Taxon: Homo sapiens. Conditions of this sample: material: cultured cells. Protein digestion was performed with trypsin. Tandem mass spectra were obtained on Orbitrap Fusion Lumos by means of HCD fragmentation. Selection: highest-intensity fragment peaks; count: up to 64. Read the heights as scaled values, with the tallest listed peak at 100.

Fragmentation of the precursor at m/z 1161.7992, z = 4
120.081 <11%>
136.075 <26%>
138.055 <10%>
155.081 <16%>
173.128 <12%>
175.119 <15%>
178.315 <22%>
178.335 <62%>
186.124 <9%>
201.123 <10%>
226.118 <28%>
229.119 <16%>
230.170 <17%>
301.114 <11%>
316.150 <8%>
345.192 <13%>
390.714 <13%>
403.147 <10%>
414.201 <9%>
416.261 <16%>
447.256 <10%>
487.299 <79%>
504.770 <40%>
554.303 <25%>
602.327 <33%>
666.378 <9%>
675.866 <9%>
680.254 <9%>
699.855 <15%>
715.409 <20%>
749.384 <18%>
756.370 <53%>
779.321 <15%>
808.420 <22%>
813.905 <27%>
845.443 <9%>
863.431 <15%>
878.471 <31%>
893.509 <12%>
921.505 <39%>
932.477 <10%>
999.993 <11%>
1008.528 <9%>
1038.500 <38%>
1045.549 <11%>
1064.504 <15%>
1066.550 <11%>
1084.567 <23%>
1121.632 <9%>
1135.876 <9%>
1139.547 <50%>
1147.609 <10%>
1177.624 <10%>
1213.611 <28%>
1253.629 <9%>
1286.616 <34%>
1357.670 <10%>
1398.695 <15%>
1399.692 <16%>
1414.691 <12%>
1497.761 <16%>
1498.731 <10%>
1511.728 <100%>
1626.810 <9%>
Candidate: FGMDK[+229.1629]IYEGQVEVTGDEYNVESIDGQPGAFTC[+57.0215]YLDAGLAR, probability 99%
Modifications: a TMT 6/10/11-plex tag on K5 and carbamidomethylation on C32; Elemental formula: C201[13C]4H308N49[15N]O69S2; Error: +0.0 ppm; Backbone bonds with an ion: 22 of 39; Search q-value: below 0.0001; Species: Homo sapiens; Precursor neutral mass: 4643.168 Da
What each peak is: 120.081 [imm F], 136.075 [imm Y], 155.081 [int(PG)], 173.128 [int(VT-CO)], 175.119 [y1+], 201.123 [int(VT)], 226.118 [int(QP)], 229.119 [int(VE)], 230.170 [cleaved tag], 301.114 [int(DGQ)], 316.150 [int(VES)], 403.147 [int(TGDE)], 414.201 [int(EGQV)], 416.261 [y4+], 487.299 [y5+], 602.327 [y6+], 699.855 [b10++], 715.409 [y7+], 749.384 [b11++], 756.370 [y14++], 808.420 [b5+], 813.905 [b12++], 863.431 [b13++], 878.471 [y8+], 893.509 [a6+], 921.505 [b6+], 999.993 [b16++], 1038.500 [y9+], 1064.504 [b17++], 1066.550 [b7-H2O+], 1084.567 [b7+], 1139.547 [y10+], 1213.611 [b8+], 1286.616 [y11+], 1357.670 [y12+], 1398.695 [b10+], 1399.692 [b10+ M+1], 1414.691 [y13+], 1497.761 [b11+], 1511.728 [y14+], 1626.810 [b12+]